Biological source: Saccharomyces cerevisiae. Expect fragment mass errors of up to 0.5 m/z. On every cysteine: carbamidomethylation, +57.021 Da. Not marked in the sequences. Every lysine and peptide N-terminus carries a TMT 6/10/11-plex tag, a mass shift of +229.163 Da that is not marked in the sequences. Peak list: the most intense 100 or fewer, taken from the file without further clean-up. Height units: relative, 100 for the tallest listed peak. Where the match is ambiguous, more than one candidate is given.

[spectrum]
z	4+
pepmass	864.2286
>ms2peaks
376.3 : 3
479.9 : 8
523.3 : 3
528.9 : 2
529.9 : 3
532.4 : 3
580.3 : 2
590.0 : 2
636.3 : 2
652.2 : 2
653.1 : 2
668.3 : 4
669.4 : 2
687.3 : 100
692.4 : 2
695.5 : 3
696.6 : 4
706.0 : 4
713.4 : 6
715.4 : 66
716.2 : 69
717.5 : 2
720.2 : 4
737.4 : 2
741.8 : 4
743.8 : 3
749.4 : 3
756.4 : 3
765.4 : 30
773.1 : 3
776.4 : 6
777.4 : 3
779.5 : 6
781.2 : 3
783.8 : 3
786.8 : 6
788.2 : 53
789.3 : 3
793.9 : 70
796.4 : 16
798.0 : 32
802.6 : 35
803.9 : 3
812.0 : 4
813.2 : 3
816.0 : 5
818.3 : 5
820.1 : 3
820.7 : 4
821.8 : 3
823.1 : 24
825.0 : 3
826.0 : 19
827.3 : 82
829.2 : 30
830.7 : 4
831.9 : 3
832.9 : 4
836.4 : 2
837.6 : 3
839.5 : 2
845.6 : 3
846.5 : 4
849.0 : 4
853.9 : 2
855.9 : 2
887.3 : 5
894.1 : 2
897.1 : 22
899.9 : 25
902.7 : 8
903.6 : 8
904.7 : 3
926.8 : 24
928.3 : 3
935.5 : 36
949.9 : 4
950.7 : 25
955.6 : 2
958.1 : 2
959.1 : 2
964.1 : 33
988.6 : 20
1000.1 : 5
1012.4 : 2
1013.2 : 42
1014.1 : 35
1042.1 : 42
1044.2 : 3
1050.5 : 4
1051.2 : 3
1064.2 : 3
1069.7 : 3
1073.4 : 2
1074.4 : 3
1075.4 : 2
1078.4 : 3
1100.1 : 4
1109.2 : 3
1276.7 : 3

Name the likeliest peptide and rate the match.
QYFQPGQVVCDVFAGVGPFAVPAGKK
Match confidence: 0.99
Could also be: none

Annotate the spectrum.
687.3 y9++, 715.4 y2-H2O or y10++, 1013.2 b16++, 829.2 y13++, 765.4 y11++, 950.7 b6, 899.9 b13++, 826.0 b12++, 796.4 b4, 902.7 y14++, 479.9 y5++, 668.3 b3, 1276.7 b9, 376.3 y1

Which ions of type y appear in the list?
y1, y5, y9, y11, y13 and y14.

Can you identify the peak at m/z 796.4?
At m/z 796.4 the ion is b4, which denotes the first 4 residues (QYFQ), charge 1+.

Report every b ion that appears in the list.
b3, b4, b6, b9, b12, b13 and b16.